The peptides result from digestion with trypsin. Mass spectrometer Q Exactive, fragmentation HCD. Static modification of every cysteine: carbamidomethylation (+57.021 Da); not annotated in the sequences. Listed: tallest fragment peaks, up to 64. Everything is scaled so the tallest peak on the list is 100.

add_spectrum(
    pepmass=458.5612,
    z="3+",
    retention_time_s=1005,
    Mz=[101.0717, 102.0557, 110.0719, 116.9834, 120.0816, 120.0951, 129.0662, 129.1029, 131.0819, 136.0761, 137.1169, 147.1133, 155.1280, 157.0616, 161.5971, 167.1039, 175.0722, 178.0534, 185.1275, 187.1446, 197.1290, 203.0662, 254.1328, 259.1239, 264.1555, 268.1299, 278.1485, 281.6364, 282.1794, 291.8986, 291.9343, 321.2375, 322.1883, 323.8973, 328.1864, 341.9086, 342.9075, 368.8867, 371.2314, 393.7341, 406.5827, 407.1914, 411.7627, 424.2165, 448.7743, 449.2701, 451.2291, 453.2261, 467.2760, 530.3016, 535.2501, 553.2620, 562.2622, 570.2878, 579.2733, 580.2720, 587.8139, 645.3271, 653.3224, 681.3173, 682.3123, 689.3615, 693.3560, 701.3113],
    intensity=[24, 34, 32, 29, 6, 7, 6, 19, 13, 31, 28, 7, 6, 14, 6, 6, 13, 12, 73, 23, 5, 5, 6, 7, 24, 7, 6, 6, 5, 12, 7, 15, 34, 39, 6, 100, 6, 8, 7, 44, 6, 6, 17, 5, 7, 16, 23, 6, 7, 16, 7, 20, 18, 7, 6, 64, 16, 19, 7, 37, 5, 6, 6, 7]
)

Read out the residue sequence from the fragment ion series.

Converting the precursor at m/z 458.5612 (3+) to neutral mass gives 1372.662 Da.

For the y series, read from the C-terminus and start from water plus a proton (19.018):
y1 185.1275: +166.1097 = R(+10.01)
y2 322.1883: +137.0608 = H
y3 451.2291: +129.0408 = E
y4 580.2720: +129.0429 = E
y5 693.3560: +113.0840 = L/I
From the end of the y ladder to the whole peptide (MH+): 680.31 = an open gap

We read the b series from the N-terminus, starting from a proton (1.007):
b? 553.2620: +552.2547 = an open gap
b? 681.3173: +128.0553 = Q

Putting the steps together: <gap 552.2547>QLEEHR[Label:13C(6)15N(4)]. This is not a full sequence. I and L are not distinguished.

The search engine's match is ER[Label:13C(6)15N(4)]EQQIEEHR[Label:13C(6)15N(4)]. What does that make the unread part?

552.2547: ER[Label:13C(6)15N(4)]EQ, 552.253 by calculation
Peptide mass: 1372.660 Da (calculated).

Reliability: 99%
Assigned peaks: imm(Q) (101.0717), a1 (102.0557), imm(H) (110.0719), y2++ (161.5971), y1 (185.1275), b4-H2O++ (268.1299), b2-H2O (278.1485), y4-H2O++ (281.6364), y2 (322.1883), b3-H2O (407.1914), int. R[Label:13C(6)15N(4)]EQ (424.2165), y3 (451.2291), b7-H2O++ (453.2261), b4-H2O (535.2501), b4 (553.2620), y4-H2O (562.2622), y4 (580.2720), a5 (653.3224), b5 (681.3173), y5 (693.3560)